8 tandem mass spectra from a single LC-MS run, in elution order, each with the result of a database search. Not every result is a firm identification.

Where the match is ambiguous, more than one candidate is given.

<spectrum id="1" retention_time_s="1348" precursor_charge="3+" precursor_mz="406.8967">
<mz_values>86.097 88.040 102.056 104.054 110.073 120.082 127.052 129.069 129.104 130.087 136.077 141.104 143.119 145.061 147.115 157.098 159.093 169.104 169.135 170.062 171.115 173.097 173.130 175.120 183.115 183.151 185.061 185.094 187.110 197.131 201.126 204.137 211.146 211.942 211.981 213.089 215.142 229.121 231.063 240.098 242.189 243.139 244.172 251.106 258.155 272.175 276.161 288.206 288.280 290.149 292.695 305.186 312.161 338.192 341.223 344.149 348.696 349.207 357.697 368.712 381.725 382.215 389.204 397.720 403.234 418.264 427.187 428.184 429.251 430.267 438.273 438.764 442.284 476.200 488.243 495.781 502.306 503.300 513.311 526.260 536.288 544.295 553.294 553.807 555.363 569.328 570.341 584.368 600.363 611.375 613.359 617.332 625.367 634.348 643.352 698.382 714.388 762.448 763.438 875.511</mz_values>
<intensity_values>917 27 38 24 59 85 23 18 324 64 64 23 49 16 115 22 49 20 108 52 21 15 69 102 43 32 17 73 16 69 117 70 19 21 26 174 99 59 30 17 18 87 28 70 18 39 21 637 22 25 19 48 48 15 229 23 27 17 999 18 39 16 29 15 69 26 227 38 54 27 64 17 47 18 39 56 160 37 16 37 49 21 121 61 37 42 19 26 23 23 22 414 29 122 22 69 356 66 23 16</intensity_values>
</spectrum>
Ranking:
- LDDLKSELTGK, probability 0.99
Mods: none
Matched intensity: 28%
Species: Homo sapiens
Specificity: one end was not made by the enzyme
Matched peaks:
86.097  imm. L/I
88.040  imm. D
102.056  imm. E
129.104  y1-H2O
130.087  y1-NH3
147.115  y1
187.110  y2-NH3
201.126  a2
204.137  y2
229.121  b2
305.186  y3
344.149  b3
381.725  y7++
418.264  y4
438.273  y8++
495.781  y9++
544.295  y10-H2O++
553.294  y10++
634.348  y6
762.448  y7

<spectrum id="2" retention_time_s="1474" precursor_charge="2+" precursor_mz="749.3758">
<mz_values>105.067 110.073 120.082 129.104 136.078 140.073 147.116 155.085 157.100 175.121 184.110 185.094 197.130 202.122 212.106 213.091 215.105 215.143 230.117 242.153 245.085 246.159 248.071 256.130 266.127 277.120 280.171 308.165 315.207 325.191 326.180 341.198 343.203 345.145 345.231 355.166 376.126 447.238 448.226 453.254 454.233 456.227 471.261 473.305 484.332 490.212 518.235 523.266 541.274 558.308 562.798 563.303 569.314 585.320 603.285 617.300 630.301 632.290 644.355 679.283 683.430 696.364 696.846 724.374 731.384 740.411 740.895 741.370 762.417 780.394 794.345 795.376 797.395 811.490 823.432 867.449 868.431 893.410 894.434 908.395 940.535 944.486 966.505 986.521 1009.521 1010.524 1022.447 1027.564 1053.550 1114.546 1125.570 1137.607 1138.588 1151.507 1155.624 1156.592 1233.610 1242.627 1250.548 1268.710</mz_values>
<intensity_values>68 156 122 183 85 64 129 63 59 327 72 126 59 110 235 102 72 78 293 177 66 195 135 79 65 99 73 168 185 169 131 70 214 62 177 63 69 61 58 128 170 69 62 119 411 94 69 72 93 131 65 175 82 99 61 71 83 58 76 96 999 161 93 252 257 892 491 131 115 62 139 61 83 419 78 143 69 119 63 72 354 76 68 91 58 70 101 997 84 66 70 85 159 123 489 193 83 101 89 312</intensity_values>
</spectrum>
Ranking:
- VDETSVSGYIYHK, probability 0.70
- something else, probability 0.30
Matched peaks:
110.073  imm. H
129.104  y1-H2O
136.078  imm. Y
147.116  y1
215.105  b2
447.238  y3
780.394  y6
867.449  y7
966.505  y8
1053.550  y9

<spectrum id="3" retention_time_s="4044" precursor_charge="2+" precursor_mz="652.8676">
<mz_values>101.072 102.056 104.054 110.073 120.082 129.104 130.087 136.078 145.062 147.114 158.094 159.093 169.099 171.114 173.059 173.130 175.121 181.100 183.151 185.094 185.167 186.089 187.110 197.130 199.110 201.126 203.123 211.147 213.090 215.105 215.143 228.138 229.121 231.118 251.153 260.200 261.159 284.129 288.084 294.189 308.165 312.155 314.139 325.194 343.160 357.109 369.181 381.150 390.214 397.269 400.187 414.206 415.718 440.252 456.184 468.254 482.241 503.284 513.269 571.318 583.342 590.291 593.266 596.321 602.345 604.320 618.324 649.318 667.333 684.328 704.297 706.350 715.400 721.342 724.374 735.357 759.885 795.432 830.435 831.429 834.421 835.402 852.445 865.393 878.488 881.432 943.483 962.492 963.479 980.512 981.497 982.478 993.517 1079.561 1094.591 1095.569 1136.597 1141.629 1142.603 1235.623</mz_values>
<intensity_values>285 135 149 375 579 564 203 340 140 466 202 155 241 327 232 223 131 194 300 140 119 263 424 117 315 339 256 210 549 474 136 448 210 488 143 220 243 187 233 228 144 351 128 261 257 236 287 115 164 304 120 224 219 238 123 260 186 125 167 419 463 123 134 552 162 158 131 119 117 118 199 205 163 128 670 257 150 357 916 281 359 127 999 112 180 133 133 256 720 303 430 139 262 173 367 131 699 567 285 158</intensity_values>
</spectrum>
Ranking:
- LPTDYLVEINK, probability 0.90
Mods: none
Matched intensity: 16%
Species: Homo sapiens
Specificity: one end was not made by the enzyme
Matched peaks:
102.056  imm. E
129.104  y1-H2O
130.087  y1-NH3
136.078  imm. Y
147.114  y1
183.151  a2
211.147  b2
261.159  y2
294.189  b3-H2O
503.284  y4
590.291  b5
596.321  y10++
602.345  y5
878.488  y7
993.517  y8
1094.591  y9

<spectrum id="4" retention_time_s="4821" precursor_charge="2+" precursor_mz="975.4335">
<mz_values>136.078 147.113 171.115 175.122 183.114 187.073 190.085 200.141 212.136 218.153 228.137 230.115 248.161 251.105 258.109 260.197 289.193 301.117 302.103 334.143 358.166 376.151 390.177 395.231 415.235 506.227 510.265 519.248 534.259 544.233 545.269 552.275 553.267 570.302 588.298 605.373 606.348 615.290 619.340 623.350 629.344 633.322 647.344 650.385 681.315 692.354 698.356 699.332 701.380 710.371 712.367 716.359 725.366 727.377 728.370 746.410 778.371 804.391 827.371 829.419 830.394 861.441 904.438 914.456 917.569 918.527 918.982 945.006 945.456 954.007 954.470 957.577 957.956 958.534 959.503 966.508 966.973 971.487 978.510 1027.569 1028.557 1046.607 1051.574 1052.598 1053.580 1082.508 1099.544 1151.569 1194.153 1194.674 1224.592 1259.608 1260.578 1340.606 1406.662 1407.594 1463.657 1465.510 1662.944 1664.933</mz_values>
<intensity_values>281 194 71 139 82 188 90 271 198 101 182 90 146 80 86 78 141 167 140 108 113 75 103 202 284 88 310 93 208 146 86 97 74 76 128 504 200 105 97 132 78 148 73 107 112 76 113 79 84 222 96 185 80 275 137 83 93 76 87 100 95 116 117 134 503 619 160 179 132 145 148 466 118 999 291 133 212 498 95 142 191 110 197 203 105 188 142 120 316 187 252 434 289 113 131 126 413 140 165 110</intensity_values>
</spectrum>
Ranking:
- DADGQGFC[Carbamidomethyl]QGGFSIDFTK, probability 0.99
Mods: carbamidomethylation on C8
Matched intensity: 19%
Species: Homo sapiens
Specificity: one end was not made by the enzyme
Matched peaks:
147.113  y1
187.073  b2
248.161  y2
302.103  b3
395.231  y3
510.265  y4
623.350  y5
692.354  y6-H2O
710.371  y6
914.456  y8
954.470  y9-NH3
971.487  y9
1082.508  y10-NH3
1099.544  y10
1406.662  y12
1463.657  y13

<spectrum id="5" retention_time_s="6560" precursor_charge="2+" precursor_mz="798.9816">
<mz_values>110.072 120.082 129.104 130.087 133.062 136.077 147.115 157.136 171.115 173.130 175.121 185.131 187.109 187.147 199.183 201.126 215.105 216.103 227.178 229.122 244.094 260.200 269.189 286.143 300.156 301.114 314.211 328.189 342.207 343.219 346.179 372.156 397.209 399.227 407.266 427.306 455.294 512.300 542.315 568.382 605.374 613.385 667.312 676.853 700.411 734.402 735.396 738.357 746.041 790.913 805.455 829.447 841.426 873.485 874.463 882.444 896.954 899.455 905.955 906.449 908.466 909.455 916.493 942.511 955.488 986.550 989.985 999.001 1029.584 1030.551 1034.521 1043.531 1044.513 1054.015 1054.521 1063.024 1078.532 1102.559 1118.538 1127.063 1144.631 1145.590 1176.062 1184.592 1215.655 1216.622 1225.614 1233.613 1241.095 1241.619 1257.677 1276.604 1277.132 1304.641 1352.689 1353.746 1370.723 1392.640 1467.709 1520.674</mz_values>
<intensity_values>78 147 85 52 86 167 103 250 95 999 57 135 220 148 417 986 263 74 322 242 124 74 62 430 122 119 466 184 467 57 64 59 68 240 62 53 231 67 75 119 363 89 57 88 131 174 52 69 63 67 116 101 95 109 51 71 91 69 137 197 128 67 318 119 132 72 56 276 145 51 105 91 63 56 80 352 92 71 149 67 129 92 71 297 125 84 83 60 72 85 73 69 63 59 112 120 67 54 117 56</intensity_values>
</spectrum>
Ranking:
- IILDLISESPIK[Carbamyl]GR, probability 0.40
- something else, probability 0.60
Matched peaks:
175.121  y1
199.183  a2
227.178  b2
455.294  b4
568.382  b5
613.385  y5
700.411  y6
829.447  y7
899.455  y8-NH3
916.493  y8
1029.584  y9
1257.677  y11
1353.746  y12-NH3

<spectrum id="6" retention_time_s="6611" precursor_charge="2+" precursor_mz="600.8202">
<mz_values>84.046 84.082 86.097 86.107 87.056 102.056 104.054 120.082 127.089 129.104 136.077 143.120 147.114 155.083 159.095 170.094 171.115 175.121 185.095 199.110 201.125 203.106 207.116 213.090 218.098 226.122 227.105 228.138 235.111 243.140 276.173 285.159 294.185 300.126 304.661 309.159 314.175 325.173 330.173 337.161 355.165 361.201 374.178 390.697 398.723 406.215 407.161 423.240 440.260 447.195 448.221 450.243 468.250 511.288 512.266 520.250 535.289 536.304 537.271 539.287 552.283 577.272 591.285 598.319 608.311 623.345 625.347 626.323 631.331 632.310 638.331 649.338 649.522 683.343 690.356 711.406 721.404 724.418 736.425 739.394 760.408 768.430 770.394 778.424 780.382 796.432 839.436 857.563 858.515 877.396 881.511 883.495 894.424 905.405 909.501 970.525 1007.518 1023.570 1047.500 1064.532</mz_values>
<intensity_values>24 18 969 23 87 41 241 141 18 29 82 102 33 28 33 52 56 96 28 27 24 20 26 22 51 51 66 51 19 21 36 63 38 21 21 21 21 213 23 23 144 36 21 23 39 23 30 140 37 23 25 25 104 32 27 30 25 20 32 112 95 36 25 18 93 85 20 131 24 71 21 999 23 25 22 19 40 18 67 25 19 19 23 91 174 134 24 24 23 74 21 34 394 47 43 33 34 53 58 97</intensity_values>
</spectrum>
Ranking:
- KNSTFSEIFK, probability 0.25
- something else, probability 0.75
Matched peaks:
86.097  imm. L/I
120.082  imm. F
147.114  y1
226.122  b2-NH3
243.140  b2
294.185  y2
330.173  b3
536.304  y4
623.345  y5
770.394  y6

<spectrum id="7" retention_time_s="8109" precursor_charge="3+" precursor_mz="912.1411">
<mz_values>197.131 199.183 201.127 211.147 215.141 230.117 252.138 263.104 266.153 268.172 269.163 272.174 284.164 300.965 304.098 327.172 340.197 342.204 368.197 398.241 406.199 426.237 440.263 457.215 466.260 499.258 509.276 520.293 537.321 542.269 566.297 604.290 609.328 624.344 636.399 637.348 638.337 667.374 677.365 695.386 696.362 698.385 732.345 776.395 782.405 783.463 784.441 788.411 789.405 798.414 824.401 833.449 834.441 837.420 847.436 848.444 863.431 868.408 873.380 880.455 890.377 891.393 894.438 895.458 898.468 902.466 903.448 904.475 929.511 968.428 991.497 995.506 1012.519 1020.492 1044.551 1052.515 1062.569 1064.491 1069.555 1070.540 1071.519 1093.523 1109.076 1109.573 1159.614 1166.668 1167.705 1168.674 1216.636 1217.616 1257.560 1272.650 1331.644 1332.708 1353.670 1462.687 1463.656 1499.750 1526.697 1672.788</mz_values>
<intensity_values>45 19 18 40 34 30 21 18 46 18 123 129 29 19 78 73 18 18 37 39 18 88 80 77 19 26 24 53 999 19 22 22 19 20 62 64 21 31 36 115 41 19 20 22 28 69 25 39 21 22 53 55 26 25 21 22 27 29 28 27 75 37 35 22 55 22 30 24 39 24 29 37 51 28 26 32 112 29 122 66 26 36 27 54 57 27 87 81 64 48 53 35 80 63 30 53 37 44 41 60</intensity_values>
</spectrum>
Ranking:
- SAAPVPTAPAAGAPLMDFGNDFVPPAPR, probability 0.99
Mods: none
Matched intensity: 59%
Species: Homo sapiens
Specificity: one end was not made by the enzyme
Matched peaks:
197.131  internal-PV
211.147  internal-PL
230.117  b3
263.104  internal-DF
266.153  internal-PPA
269.163  y5++
272.174  y2
327.172  b4
368.197  internal-PAAGA
398.241  a5
426.237  b5
440.263  y4
457.215  internal-PLMD
509.276  internal-PTAPAA
520.293  y5-NH3
537.321  y5
624.344  b7
636.399  y6
677.365  b8-H2O
695.386  b8
783.463  y7
863.431  y16-H2O++
880.455  y8-H2O
898.468  y8
995.506  y9-NH3
1012.519  y9
1020.492  y20++
1044.551  b13-H2O
1052.515  y10-NH3
1062.569  b13
1069.555  y10
1159.614  b14
1216.636  y11
1331.644  y12
1462.687  y13
1672.788  y15

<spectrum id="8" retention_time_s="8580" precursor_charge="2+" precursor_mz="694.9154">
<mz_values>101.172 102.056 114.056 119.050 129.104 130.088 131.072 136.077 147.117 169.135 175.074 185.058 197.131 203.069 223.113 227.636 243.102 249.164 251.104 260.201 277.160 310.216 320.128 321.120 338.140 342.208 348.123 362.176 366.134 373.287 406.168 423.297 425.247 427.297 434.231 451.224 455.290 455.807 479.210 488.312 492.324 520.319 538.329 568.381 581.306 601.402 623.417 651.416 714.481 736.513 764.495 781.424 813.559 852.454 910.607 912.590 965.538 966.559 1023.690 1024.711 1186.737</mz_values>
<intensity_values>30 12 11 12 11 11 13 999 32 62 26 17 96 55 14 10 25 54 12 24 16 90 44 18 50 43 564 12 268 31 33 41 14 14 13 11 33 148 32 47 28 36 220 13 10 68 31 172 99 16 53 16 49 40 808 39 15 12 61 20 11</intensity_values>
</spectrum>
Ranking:
- DSYLPVILDIIK, probability 0.99
Mods: none
Matched intensity: 87%
Species: Homo sapiens
Specificity: one end was not made by the enzyme
Matched peaks:
129.104  y1-H2O
130.088  y1-NH3
136.077  imm. Y
147.117  y1
169.135  internal-PV-CO
175.074  a2
185.058  b2-H2O
197.131  internal-PV
203.069  b2
249.164  internal-YL-CO
251.104  internal-SY
260.201  y2
277.160  internal-YL
310.216  internal-LPV
338.140  a3
342.208  internal-ILD
348.123  b3-H2O
366.134  b3
373.287  y3
451.224  a4
455.290  internal-ILDI
455.807  y8++
479.210  b4
488.312  y4
538.329  internal-PVILD
601.402  y5
651.416  internal-PVILDI
714.481  y6
813.559  y7
910.607  y8
1023.690  y9
1186.737  y10

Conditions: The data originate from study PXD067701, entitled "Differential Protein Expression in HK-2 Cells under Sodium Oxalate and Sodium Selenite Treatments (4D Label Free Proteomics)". The sample was obtained from Homo sapiens. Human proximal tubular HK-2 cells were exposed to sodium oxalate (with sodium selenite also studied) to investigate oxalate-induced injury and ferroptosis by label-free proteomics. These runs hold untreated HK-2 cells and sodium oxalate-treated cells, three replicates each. Sample details: strain: HK-2; material: cells; treatment: sodium oxalate. For digestion, trypsin was used. How were the spectra acquired? On Q Exactive, using HCD.